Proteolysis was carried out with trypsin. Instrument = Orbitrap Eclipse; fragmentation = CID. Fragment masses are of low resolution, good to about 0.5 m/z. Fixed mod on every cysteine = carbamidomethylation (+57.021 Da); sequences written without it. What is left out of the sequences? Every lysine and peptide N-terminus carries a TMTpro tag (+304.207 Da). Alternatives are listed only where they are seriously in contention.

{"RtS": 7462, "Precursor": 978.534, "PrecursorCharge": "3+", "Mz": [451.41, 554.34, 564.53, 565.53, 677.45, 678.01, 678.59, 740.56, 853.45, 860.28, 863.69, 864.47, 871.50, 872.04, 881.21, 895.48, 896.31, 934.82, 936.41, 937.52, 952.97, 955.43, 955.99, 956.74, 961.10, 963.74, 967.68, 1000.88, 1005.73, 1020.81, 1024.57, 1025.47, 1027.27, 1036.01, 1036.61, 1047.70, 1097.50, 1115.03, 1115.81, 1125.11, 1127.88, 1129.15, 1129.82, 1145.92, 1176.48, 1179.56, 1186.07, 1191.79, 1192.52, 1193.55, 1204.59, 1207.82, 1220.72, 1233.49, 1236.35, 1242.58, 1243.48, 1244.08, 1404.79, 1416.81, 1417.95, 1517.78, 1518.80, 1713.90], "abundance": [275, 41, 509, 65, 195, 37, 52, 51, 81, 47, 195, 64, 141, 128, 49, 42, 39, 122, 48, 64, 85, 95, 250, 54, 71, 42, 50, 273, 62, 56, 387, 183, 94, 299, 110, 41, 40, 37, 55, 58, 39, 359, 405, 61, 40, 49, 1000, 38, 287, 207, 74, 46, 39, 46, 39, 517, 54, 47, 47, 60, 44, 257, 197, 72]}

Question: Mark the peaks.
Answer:
  451.41 y1
  564.53 y2
  565.53 y2 isotope
  677.45 y3
  863.69 y4
  871.50 y13++
  895.48 b5
  934.82 y5
  955.43 y15++
  1000.88 b16++
  1005.73 y6
  1024.57 b6
  1025.47 b6 isotope
  1027.27 b17-H2O++
  1036.01 b17++
  1115.81 y7-H2O
  1129.15 b18++
  1186.07 b19++
  1192.52 b8
  1193.55 b8 isotope
  1220.72 y8
  1242.58 b20++
  1404.79 b10
  1416.81 y10
  1417.95 y10 isotope
  1517.78 b11
  1518.80 b11 isotope
  1713.90 b13

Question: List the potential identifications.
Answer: SPYDQEPAPDLPVSQAAWILK, probability 0.99

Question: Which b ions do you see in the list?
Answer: b5, b6, b8, b10, b11, b13, b16, b17, b18, b19 and b20.

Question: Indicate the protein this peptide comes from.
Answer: Tetratricopeptide repeat protein 8 (Ttc8, Q8VD72), residues 34 to 54.